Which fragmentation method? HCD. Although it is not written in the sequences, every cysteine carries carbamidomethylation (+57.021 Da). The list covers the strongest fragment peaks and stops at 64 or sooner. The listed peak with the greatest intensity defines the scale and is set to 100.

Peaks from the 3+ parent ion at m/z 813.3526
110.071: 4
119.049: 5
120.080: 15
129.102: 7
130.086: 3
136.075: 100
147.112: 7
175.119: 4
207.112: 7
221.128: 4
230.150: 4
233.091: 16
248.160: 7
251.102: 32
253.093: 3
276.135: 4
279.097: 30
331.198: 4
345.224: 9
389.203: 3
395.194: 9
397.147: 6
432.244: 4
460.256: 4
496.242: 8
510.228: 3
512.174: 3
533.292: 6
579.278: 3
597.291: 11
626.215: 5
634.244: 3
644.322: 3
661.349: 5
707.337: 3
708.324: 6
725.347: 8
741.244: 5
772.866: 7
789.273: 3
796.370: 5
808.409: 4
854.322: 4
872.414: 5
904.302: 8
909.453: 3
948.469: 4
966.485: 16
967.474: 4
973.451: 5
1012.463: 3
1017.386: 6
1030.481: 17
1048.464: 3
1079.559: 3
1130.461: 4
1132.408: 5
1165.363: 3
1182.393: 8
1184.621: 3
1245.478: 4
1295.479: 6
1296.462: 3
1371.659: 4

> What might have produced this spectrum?
#1 YDYDNDGSHDLIGTFQTTM[+15.9949]TK (99%)

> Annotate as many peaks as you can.
110.071 (imm H), 120.080 (imm F), 129.102 (y1-H2O), 130.086 (y1-NH3), 136.075 (imm Y), 147.112 (y1), 230.150 (y2-H2O), 248.160 (y2), 251.102 (a2), 253.093 (internal HD), 276.135 (internal FQ), 279.097 (b2), 331.198 (y3-CH4SO), 395.194 (y3), 397.147 (internal DGSH), 432.244 (y4-CH4SO), 496.242 (y4), 533.292 (y5-CH4SO), 579.278 (y5-H2O), 597.291 (y5), 661.349 (y6-CH4SO), 707.337 (y6-H2O), 708.324 (y6-NH3), 725.347 (y6), 872.414 (y7), 966.485 (y9-CH4SO), 1030.481 (y9), 1165.363 (b10-NH3), 1182.393 (b10), 1295.479 (b11)